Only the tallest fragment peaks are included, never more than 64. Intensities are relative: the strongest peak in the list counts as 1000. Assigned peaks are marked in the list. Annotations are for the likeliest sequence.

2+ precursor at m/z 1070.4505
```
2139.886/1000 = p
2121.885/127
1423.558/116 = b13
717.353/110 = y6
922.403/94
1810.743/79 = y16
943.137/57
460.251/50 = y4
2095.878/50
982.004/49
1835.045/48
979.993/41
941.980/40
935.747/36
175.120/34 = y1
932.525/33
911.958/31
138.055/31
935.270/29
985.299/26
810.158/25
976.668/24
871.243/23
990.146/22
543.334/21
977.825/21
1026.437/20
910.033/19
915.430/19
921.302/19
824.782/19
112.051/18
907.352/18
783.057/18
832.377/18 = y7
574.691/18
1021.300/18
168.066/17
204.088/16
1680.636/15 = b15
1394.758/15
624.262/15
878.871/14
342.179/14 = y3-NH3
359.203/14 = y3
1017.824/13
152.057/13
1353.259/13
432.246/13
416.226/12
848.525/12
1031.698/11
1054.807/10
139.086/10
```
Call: LSEGSQPAEEEEDQETPSR, carrying a sodium ion in place of a proton (+21.982 Da) at an undetermined site
ID confidence: 0.40
Also possible: n/a

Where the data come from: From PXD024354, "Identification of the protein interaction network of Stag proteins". The specimen is from Homo sapiens. Sample details: strain: HCT116 RAD21-mAID-mClover OsTIR1; material: chromatin-bound protein immunoprecipitate. Protease used: trypsin. For these measurements the instrument was Q Exactive. These are deconvoluted peaks, so an ion of higher charge, the precursor included, can appear at its 1+ m/z.